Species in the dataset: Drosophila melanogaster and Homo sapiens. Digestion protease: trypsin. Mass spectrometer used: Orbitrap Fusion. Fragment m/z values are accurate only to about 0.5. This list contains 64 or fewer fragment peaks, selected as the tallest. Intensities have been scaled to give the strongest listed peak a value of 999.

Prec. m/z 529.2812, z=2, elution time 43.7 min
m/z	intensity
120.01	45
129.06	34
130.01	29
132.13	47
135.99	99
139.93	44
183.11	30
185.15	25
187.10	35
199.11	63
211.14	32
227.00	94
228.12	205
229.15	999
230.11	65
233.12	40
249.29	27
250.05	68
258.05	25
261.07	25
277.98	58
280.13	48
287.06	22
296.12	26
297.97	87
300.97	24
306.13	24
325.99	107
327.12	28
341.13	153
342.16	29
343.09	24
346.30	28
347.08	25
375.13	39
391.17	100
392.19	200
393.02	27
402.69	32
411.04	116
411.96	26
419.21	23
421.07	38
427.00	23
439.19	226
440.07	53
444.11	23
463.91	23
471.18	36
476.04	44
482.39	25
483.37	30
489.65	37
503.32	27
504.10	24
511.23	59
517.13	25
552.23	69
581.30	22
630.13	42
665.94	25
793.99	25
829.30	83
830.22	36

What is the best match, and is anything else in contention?
(-17.03)-QDVLINYPL, probability 99%

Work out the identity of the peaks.
132.13 y_1 | 229.15 y_2 | 392.19 y_3 | 227.00 b_2 | 325.99 b_3 | 439.19 b_4 | 552.23 b_5 | 829.30 b_7 | 211.14 y_2-H2O | 199.11 a_2 | 297.97 a_3 | 135.99 Y immonium | 393.02 y_3 13C | 440.07 b_4 13C | 830.22 b_7 13C

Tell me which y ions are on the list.
y1, y2 and y3.

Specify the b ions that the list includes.
b2, b3, b4, b5 and b7.

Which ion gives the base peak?
For m/z 229.15, the assignment is y_2: the last 2 residues (PL), charge 1+.

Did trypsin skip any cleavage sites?
No missed cleavages.